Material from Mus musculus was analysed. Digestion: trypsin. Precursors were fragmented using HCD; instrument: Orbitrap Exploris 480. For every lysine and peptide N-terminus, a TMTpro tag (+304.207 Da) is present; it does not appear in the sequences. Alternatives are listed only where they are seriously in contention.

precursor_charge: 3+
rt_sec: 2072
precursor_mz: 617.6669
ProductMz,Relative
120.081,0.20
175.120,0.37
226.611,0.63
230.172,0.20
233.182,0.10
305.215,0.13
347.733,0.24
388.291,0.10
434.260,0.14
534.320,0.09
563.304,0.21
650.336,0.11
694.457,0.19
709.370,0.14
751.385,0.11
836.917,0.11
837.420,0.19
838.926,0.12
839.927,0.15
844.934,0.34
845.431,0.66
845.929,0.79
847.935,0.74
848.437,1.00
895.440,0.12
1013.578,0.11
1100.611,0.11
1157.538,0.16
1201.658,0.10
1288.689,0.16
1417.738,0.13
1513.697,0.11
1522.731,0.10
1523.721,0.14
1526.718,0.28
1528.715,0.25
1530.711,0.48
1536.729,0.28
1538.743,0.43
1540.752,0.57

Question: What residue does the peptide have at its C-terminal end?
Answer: R, arginine.

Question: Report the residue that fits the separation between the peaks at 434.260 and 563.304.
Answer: Difference 129.044, in line with glutamate (E) (residue mass 129.043).

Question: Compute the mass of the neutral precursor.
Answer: Take the m/z, subtract 1.00728, multiply what remains by 3, and you get 1849.979 Da.

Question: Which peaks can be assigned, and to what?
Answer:
- 175.120: y1 +R
- 694.457: y3 +KS
- 347.733: y3^2+
- 1013.578: y6 +GFD
- 1100.611: y7 +S
- 1201.658: y8 +T
- 1288.689: y9 +S
- 1417.738: y10 +E
- 709.370: y10^2+
- 434.260: b1 +E
- 563.304: b2 +E
- 650.336: b3 +S
- 751.385: b4 +T
- 895.440: b6 +SG
- 1157.538: b8 +FD
- 120.081: immonium F
- 305.215: cleaved tag

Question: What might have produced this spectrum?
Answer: EESTSGFDKSR
Confidence in the match: confident, 99%
Runners-up: nothing close